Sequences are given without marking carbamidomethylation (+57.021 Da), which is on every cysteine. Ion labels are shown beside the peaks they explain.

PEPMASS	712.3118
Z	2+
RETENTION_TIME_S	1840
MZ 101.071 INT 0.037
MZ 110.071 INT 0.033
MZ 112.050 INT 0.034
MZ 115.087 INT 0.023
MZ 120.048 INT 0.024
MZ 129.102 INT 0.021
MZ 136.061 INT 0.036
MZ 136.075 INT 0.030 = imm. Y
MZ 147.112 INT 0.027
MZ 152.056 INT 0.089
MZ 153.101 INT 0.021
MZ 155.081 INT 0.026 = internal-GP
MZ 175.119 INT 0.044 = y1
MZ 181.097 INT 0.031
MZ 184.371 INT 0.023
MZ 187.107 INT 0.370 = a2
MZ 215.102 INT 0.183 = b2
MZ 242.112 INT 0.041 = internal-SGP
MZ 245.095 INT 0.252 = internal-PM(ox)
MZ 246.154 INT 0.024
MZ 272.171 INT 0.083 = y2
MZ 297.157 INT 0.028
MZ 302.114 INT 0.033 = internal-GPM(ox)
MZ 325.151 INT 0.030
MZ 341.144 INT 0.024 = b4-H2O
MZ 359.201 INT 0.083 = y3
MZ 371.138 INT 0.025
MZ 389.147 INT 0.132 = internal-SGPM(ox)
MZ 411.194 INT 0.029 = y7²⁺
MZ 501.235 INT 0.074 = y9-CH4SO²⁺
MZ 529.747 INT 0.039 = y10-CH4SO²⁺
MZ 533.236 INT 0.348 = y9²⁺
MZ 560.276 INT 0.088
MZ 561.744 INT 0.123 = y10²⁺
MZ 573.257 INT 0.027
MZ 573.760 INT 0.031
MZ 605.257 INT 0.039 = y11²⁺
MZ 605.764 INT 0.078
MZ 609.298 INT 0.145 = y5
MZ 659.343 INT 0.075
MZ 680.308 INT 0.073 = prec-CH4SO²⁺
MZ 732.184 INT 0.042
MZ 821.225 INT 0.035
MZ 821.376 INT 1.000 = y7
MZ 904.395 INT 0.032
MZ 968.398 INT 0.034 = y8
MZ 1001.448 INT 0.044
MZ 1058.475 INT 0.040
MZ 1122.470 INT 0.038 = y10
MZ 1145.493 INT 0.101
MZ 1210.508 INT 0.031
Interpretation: DVSGPM(ox)PDSYSPR 0.99
PTMs: oxidation on M6 | Precursor error: +0.4 ppm | Cleavages seen: 9 of 12 | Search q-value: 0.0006 | Protein: Valine--tRNA ligase (VARS1, P26640) | Organism: Homo sapiens

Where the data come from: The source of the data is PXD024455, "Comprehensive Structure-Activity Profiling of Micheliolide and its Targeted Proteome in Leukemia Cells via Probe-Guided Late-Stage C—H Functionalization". Sample source (organism): Homo sapiens. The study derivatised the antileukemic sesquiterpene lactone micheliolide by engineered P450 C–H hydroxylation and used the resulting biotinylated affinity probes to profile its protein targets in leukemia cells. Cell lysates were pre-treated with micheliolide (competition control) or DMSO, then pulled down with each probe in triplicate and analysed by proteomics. Recorded for this sample: strain: M9-ENL1; material: cell lysate; extract: neutravidin pull-down with biotinylated micheliolide probe. Digestion protease: trypsin. The spectra come from Q Exactive Plus, and fragmentation was by HCD.